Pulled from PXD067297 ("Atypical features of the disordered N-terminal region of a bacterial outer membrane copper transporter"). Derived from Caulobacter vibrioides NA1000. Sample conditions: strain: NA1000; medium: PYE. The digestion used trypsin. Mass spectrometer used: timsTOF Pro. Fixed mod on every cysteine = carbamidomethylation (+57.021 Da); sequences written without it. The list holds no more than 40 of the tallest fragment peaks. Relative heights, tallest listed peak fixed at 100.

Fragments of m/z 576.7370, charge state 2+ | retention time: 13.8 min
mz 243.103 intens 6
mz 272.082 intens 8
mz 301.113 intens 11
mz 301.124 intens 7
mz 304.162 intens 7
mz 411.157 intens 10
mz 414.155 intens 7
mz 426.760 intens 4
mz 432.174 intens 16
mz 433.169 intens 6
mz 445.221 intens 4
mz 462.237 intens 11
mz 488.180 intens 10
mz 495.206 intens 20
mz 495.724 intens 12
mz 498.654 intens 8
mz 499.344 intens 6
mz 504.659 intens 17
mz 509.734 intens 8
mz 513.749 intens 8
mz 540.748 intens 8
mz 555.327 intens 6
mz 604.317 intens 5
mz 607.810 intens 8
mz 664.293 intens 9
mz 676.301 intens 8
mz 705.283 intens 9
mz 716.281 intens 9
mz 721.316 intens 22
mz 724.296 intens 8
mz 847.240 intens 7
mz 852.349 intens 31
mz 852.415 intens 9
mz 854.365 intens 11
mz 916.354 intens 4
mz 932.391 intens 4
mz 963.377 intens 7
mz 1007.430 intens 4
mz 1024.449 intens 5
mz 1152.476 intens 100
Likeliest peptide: YHMGASSDRE
Match probability: 0.99
Close rivals: none
Mods: none
Elemental formula: C46H69N15O18S
Calculated monoisotopic mass: 1151.4666 Da
Mass error: -6.2 ppm
Matched intensity: 50%
Backbone bonds with an ion: 5 of 9
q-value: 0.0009
Taxon: Caulobacter vibrioides
Observed mass: 1151.459 Da
Peak assignments: 301.124 b2 | 304.162 y2 | 414.155 b3-18 | 432.174 b3 | 495.206 y9^2 | 664.293 y6 | 716.281 b7-18 | 721.316 y7 | 852.349 y8 | 1152.476 p